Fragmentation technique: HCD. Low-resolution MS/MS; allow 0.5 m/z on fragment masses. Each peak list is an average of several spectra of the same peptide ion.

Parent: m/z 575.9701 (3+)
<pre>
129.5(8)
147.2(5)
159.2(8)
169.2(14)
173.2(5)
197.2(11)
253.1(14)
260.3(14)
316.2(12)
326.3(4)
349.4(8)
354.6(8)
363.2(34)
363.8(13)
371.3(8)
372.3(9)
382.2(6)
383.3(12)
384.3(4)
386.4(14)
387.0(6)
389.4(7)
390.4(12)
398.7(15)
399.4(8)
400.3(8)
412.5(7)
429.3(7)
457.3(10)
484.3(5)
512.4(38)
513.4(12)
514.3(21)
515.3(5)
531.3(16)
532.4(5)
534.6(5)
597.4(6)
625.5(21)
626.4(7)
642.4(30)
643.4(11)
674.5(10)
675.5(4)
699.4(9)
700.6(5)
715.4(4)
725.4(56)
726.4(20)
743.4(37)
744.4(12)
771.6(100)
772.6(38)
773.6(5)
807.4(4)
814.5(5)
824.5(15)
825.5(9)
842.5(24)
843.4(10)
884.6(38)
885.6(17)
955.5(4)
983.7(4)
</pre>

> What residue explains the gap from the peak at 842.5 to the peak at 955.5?
Gap 113.0: leucine or isoleucine (L/I), residue mass 113.1.

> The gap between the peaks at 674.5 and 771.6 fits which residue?
Measured gap 97.1 versus residue mass 97.1: a match to proline (P).

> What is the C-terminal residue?
K, that is, lysine.

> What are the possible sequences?
#1 HDFGGQTVLPVWELK, probability 99%

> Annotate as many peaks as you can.
771.6 -> y6 | 772.6 -> y6 13C | 884.6 -> y7 | 743.4 -> b7 | 363.2 -> b7-H2O^2 | 642.4 -> b6 | 842.5 -> b8 | 514.3 -> b5 | 885.6 -> y7 13C | 824.5 -> b8-H2O | 253.1 -> b2 | 386.4 -> y6^2 | 260.3 -> y2 | 744.4 -> b7 13C | 643.4 -> b6 13C | 674.5 -> y5 | 843.4 -> b8 13C | 457.3 -> b4 | 825.5 -> b8-H2O 13C | 159.2 -> W immonium | 371.3 -> y3-H2O | 400.3 -> b3 | 389.4 -> y3 | 382.2 -> b3-H2O | 147.2 -> y1 | 515.3 -> b5 13C | 983.7 -> y8 | 675.5 -> y5 13C | 955.5 -> b9